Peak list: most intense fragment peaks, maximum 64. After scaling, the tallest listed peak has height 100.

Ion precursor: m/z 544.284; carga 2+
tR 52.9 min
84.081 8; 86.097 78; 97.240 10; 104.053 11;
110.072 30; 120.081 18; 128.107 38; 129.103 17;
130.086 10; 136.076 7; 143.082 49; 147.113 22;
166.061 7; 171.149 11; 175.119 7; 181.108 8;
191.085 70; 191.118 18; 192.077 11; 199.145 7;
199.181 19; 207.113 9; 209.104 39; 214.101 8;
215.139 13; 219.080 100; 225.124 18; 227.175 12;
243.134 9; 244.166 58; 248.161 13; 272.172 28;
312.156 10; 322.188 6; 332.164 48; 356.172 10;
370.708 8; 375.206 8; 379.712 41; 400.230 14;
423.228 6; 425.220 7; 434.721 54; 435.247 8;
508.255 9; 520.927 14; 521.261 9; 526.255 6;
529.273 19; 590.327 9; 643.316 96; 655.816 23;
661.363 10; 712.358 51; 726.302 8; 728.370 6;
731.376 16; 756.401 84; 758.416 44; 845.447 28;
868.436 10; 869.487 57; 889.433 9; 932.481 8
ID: SMLLNEQPR
Match probability: 99%
Molecular formula: C45H78N14O15S; Cleavages seen: 7 of 8; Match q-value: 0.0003; From protein: 2-hydroxyacyl-CoA lyase (Hacl, Q7K3B7); Species: Drosophila melanogaster; Precursor neutral mass: 1086.553 Da
Fragment assignments:
219.080  b2
643.316  y5
756.401  y6
86.097  imm(L/I)
191.085  a2
869.487  y7
332.164  b3
272.172  y2
529.273  y4
199.181  int(LL-CO)
400.230  y3
227.175  int(LL)
104.053  imm(M)
435.247  y7(2+)
175.119  y1

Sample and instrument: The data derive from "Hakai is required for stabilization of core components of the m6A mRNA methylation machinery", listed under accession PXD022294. In terms of species, the sample is from Drosophila melanogaster. The sample was digested using trypsin. How were the spectra acquired? On Q Exactive Plus, using HCD.